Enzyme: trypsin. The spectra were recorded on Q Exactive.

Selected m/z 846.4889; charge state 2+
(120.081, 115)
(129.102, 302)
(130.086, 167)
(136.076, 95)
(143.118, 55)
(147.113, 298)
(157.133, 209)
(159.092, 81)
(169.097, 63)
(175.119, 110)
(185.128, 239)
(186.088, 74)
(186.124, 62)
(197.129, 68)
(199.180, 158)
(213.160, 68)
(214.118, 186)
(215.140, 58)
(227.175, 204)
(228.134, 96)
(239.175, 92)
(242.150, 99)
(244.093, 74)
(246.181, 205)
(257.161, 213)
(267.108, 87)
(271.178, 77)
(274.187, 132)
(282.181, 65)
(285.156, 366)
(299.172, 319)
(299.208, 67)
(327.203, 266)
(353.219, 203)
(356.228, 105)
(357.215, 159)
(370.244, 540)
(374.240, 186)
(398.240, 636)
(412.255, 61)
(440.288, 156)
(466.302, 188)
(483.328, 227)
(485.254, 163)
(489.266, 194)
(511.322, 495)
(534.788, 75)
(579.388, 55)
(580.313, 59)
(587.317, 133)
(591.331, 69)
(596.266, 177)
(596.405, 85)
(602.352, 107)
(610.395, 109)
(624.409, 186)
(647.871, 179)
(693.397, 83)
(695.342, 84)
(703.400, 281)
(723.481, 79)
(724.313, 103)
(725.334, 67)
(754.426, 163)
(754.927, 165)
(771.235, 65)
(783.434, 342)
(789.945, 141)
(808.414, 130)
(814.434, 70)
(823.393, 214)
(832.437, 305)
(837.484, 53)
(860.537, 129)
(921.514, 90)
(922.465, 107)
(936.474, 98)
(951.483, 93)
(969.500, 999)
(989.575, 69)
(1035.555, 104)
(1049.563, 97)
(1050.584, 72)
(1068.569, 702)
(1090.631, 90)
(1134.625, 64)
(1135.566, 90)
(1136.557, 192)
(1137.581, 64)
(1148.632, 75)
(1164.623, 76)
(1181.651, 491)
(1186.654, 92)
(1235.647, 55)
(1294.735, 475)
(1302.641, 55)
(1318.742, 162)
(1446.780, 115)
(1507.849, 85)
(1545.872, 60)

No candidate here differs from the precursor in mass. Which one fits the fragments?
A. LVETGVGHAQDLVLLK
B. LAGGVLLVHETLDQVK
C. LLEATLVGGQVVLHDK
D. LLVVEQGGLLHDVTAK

Answer: B
Number of matched b and y ions: 4 for A, 31 for B, 4 for C and 5 for D.

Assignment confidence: 99%
Assignments: 129.10 (y1-H2O), 130.09 (y1-NH3), 147.11 (y1), 157.13 (a2), 185.13 (b2), 186.09 (int AGG), 197.13 (int TL-H2O), 199.18 (int LL-CO), 213.16 (int VL), 214.12 (int GGV), 215.14 (int TL), 227.18 (int LL), 228.13 (int QV), 242.15 (b3), 244.09 (int DQ), 246.18 (y2), 267.11 (int HE), 271.18 (a4), 285.16 (int AGGV), 299.17 (b4), 327.20 (int GGVL), 356.23 (y3-H2O), 357.22 (y3-NH3), 370.24 (a5), 374.24 (y3), 398.24 (b5), 483.33 (a6), 485.25 (y8^2), 489.27 (y4), 511.32 (b6), 534.79 (y9^2), 591.33 (y10^2), 602.35 (y5), 624.41 (b7), 647.87 (y11^2), 703.40 (y6), 723.48 (b8), 754.43 (y14^2), 754.93 (y14^2 13C), 789.95 (y15^2), 814.43 (y7-H2O), 832.44 (y7), 837.48 (prec-H2O^2), 860.54 (b9), 951.48 (y8-H2O), 969.50 (y8), 989.58 (b10), 1068.57 (y9), 1090.63 (b11), 1164.62 (y10-NH3), 1181.65 (y10), 1294.74 (y11), 1318.74 (b13), 1446.78 (b14), 1507.85 (y14), 1545.87 (b15)